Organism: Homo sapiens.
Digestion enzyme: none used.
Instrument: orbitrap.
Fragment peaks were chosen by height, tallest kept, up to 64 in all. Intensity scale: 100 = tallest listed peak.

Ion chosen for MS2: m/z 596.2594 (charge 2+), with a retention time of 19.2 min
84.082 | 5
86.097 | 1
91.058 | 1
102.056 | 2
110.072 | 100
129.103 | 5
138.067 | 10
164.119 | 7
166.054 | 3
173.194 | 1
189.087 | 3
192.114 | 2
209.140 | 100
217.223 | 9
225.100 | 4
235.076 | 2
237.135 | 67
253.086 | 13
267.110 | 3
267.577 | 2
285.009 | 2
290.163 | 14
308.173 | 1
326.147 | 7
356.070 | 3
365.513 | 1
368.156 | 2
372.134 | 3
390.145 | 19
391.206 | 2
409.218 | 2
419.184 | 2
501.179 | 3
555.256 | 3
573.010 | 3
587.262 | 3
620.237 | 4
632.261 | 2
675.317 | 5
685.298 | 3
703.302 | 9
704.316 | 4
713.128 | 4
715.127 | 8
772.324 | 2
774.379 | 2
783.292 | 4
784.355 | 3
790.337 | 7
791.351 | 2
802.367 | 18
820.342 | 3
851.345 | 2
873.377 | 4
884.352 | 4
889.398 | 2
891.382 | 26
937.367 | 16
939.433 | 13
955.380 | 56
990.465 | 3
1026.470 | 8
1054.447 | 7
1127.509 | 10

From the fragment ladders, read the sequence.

Precursor at m/z 596.2594 and 2+, hence neutral mass 1190.504 Da.

y fragments, read from the C-terminus, starting with one water and one proton (19.018):
y1 166.054: +147.036 = M(+15.99)
y2 253.086: +87.032 = S
y3 390.145: +137.059 = H
y5 620.237: +230.092 = a mass that would fit E + T, or M + V
y6 783.292: +163.055 = Y
y7 884.352: +101.060 = T
y8 955.380: +71.028 = A
y9 1054.447: +99.067 = V
How far from the last y ion to MH+? 137.06 = H

b-ion series, N-terminus onward, starting at 1.007 (a proton):
b2 237.135: +236.128 = a mass that would fit H + V
b3 308.173: +71.038 = A
b4 409.218: +101.045 = T
b 802.367: +393.149 = a gap of unknown composition
b 939.433: +137.066 = H
b 1026.470: +87.037 = S
Subtract the last b ion from the whole peptide (MH+, less water): 147.03 = M(+15.99)

Result: HVATY<230.092>HSM[+15.9949], incomplete where a mass is shown.

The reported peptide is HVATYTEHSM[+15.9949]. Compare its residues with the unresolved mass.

TE weighs 230.090, for the gap of 230.092.
The whole peptide comes to 1190.503 Da, against 1190.504 measured.

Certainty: 99%
Labelled peaks: 209.140 a2, 110.072 immonium H, 237.135 b2, 955.380 y8, 891.382 y8-CH4SO, 390.145 y3, 802.367 b7, 937.367 y8-H2O, 290.163 b3-H2O, 253.086 y2, 939.433 b8, 1026.470 b9, 326.147 y3-CH4SO, 1054.447 y9, 225.100 int(HS), 884.352 y7, 783.292 y6, 620.237 y5, 784.355 b7-H2O, 501.179 y4-H2O, 189.087 y2-CH4SO, 372.134 y3-H2O, 587.262 precursor-H2O(2+), 166.054 y1, 267.110 int(EH), 391.206 b4-H2O, 235.076 y2-H2O, 774.379 a7, 368.156 int(TEH), 102.056 immonium E, 409.218 b4, 308.173 b3